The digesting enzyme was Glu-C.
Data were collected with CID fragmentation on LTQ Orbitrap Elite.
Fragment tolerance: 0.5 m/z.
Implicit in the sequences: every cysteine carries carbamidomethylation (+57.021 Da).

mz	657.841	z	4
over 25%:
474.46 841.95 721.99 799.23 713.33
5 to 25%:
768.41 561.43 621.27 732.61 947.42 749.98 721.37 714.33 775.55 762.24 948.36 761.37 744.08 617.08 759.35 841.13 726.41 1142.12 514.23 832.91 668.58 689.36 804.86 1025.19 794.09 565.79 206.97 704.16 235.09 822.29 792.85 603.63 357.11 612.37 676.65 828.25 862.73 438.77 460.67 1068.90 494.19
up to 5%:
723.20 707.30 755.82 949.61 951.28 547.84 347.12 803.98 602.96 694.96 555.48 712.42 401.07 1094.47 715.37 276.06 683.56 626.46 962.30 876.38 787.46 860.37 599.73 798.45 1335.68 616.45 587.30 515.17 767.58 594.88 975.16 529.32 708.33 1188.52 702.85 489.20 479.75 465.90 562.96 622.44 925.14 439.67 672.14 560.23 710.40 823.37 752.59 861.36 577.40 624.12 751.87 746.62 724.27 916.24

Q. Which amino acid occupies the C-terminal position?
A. Glutamate, written E.

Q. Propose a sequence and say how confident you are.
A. AYAKIREDPSFQKSGKDAAAFKAE
Est. probability: 0.99

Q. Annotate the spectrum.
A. 235.09 (b(2)), 347.12 (y(3)), 474.46 (b(8)²⁺), 494.19 (y(4)), 561.43 (y(16)³⁺), 707.30 (y(7)), 732.61 (y(20)³⁺), 759.35 (b(13)-NH3²⁺ or b(13)-H2O²⁺), 799.23 (y(22)³⁺), 947.42 (b(8)), 948.36 (b(8) iso1), 1094.47 (y(11))